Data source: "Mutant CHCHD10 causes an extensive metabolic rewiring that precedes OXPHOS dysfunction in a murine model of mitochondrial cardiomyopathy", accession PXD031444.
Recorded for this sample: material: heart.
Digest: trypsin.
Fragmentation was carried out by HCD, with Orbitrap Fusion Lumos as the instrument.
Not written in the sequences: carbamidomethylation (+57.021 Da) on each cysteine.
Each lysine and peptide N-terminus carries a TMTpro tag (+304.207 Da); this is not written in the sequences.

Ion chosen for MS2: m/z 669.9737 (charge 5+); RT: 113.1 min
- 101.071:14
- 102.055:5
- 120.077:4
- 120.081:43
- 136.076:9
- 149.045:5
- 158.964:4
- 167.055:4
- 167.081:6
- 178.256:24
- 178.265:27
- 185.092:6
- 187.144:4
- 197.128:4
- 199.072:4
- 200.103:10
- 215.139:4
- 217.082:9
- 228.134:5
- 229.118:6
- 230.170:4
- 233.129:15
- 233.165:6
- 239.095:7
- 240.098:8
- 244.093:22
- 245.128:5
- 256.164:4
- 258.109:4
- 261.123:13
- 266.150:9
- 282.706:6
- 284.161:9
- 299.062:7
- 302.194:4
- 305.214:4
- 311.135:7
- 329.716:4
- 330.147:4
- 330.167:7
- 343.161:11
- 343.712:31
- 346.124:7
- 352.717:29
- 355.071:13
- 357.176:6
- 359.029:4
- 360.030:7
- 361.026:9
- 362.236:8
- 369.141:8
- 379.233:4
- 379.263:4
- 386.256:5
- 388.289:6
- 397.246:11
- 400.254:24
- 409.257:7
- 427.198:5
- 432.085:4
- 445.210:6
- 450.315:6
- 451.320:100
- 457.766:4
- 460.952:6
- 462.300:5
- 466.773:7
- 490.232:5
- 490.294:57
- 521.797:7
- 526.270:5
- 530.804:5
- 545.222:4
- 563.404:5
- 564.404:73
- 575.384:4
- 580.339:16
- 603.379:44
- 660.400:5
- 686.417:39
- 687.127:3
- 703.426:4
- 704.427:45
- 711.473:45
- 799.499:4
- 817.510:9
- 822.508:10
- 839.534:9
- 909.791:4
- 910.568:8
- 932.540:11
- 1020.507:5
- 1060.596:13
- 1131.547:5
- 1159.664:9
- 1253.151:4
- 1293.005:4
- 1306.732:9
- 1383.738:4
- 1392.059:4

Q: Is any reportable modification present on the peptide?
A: Negative.

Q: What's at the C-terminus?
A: Lysine [K].

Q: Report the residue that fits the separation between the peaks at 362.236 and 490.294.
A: A difference of 128.058 is observed; it matches glutamine (Q), residue mass 128.059.

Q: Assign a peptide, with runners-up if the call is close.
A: GQLTIDQVFPYPSVLSEEQAQFLK (prob. 0.99)

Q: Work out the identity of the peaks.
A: {"Imm-Q": 101.071, "Imm-E": 102.055, "Imm-F": 120.081, "Imm-Y": 136.076, "internal-PS-H2O": 167.081, "internal-PS": 185.092, "internal-LT-CO": 187.144, "internal-LT-H2O": 197.128, "internal-SE-H2O": 199.072, "internal-QA": 200.103, "internal-LT": 215.139, "internal-SE": 217.082, "internal-QV": 228.134, "internal-ID": 229.118, "internal-PY-CO": 233.129, "internal-EQ-H2O": 240.098, "internal-DQ": 244.093, "internal-FP": 245.128, "internal-EQ": 258.109, "internal-PY": 261.123, "internal-PSV-H2O": 266.150, "y2++": 282.706, "internal-PSV": 284.161, "intact tag": 305.214, "internal-TID": 330.167, "internal-DQV": 343.161, "internal-SEE": 346.124, "internal-IDQ": 357.176, "b1": 362.236, "internal-PSVL": 397.246, "internal-PYPS": 445.210, "y1": 451.320, "a2": 462.300, "internal-DQVF": 490.232, "b2": 490.294, "y2": 564.404, "a3": 575.384, "b3": 603.379, "b4-H2O": 686.417, "b4": 704.427, "y3": 711.473, "b5-H2O": 799.499, "b5": 817.510, "y4-NH3": 822.508, "y4": 839.534, "y5": 910.568, "b6": 932.540, "b7": 1060.596, "b8": 1159.664, "b9": 1306.732, "y9": 1383.738}

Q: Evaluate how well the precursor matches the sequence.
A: The mass error is +5.0 ppm, as the calculated m/z is 669.9703.